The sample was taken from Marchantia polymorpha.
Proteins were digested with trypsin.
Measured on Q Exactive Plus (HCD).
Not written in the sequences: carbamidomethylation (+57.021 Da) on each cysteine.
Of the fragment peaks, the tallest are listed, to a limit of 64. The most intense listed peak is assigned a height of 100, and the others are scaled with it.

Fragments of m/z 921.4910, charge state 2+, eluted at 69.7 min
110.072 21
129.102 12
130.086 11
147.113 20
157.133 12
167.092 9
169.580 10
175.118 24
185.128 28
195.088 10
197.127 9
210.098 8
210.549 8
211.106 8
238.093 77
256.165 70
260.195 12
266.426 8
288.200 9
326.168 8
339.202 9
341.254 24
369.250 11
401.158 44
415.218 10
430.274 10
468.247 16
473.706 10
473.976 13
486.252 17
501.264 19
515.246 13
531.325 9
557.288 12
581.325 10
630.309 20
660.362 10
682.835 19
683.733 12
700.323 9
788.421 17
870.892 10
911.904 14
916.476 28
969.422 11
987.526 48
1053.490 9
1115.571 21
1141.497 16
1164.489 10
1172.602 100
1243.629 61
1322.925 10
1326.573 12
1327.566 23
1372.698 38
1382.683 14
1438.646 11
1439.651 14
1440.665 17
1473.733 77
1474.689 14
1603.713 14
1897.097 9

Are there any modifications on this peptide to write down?
No, there is none to report.

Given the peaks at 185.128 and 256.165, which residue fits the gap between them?
The gap equals 71.037 and corresponds to alanine (A), which has a residue mass of 71.037.

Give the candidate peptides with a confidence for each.
1. LAAITEAGQAQQETAALR | 99%

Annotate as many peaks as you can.
a2 157.133, y1 175.118, b2 185.128, b3 256.165, y2 288.200, a4 341.254, b4 369.250, internal-AITE 415.218, y4 430.274, y5 531.325, b6-H2O 581.325, y6 660.362, y7 788.421, y8 916.476, y9 987.526, y10 1115.571, y11 1172.602, y12 1243.629, y13 1372.698, y14 1473.733

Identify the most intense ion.
m/z 1172.602 is y11: the last 11 residues (GQAQQETAALR), charge 1+.

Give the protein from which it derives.
Myotubularin phosphatase domain-containing protein (AXG93_4413s1000, A0A176W1H4), residues 830 to 847 (other genes whose proteins hold it: 1).

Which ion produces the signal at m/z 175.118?
m/z 175.118 is labelled y1, which refers to the last residue (R), charge 1+.

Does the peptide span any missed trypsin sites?
No.